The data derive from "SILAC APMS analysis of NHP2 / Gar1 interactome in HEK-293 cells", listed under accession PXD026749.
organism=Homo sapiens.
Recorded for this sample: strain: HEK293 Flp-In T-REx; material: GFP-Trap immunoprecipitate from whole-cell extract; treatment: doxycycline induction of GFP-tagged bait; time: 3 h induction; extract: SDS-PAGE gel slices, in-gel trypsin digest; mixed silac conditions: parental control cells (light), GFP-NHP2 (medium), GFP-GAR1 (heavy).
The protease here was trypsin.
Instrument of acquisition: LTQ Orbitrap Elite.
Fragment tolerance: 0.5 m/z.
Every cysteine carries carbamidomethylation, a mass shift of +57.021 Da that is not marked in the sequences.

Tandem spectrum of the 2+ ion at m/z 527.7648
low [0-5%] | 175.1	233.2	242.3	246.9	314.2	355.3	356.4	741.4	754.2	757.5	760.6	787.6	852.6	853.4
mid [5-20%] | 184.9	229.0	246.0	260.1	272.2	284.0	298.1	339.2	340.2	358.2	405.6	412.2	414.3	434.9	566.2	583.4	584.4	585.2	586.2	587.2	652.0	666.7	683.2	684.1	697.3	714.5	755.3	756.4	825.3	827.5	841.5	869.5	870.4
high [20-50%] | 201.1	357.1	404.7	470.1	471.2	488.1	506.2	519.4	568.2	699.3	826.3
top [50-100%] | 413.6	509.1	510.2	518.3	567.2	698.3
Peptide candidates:
#1 DIQMPDGIR(+10): 99%
Modified residues: a heavy SILAC label on R9; Elemental formula: C37[13C]6H73N9[15N]4O15S; Calculated monoisotopic mass: 1053.5152 Da; Error: -0.2 ppm; Cleavages seen: 7 of 8; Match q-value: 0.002; Observed mass: 1053.515 Da
Fragment ions: 184.9 (y1); 298.1 (y2); 355.3 (y3); 567.2 (y5); 284.0 (y5++); 698.3 (y6); 826.3 (y7); 413.6 (y7++); 229.0 (b2); 357.1 (b3); 488.1 (b4); 585.2 (b5); 339.2 (b3-H2O); 340.2 (b3-NH3); 683.2 (b6-NH3); 201.1 (a2); 470.1 (y4 or b4-H2O); 518.3 (p-H2O++); 358.2 (b3 M+1); 699.3 (y6 M+1); 827.5 (y7 M+1)